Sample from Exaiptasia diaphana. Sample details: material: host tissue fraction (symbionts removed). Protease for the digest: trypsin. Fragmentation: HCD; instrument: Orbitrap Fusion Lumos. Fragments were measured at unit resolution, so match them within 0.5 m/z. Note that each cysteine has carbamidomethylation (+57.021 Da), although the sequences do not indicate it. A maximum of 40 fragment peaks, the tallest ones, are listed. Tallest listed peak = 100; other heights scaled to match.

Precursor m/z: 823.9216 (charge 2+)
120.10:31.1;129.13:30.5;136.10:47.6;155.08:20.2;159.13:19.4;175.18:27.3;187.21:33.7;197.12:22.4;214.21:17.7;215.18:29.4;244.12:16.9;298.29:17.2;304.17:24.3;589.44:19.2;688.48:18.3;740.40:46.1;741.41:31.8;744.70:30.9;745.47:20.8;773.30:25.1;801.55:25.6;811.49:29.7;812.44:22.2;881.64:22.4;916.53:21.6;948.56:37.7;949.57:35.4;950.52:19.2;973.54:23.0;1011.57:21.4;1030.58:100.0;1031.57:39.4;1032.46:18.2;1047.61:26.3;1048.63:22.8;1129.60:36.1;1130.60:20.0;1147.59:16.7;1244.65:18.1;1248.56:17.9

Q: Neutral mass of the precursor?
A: 1645.829 Da, calculated as (m/z − 1.00728) × 2.

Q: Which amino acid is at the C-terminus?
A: The residue is arginine (R).

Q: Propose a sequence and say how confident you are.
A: LTTSDVGGDIVEWVR
Match confidence: very high, 99%

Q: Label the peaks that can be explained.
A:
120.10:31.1 [?];129.13:30.5 [?];136.10:47.6 [?];155.08:20.2 [?];159.13:19.4 [imm W];175.18:27.3 [y1];187.21:33.7 [a2];197.12:22.4 [b2-H2O];214.21:17.7 [?];215.18:29.4 [b2];244.12:16.9 [?];298.29:17.2 [b3-H2O];304.17:24.3 [?];589.44:19.2 [y4];688.48:18.3 [y5];740.40:46.1 [?];741.41:31.8 [?];744.70:30.9 [?];745.47:20.8 [?];773.30:25.1 [?];801.55:25.6 [y6];811.49:29.7 [?];812.44:22.2 [?];881.64:22.4 [?];916.53:21.6 [y7];948.56:37.7 [?];949.57:35.4 [?];950.52:19.2 [?];973.54:23.0 [y8];1011.57:21.4 [?];1030.58:100.0 [y9];1031.57:39.4 [y9 isotope];1032.46:18.2 [?];1047.61:26.3 [?];1048.63:22.8 [?];1129.60:36.1 [y10];1130.60:20.0 [y10 isotope];1147.59:16.7 [?];1244.65:18.1 [y11];1248.56:17.9 [?]

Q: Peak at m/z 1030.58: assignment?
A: Ion y9 is the peak at m/z 1030.58: the last 9 residues (GGDIVEWVR), charge 1+.

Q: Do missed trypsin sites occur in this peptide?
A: No, none.

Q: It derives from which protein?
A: Carboxypeptidase Q (A0A913YP86), residues 423 to 437.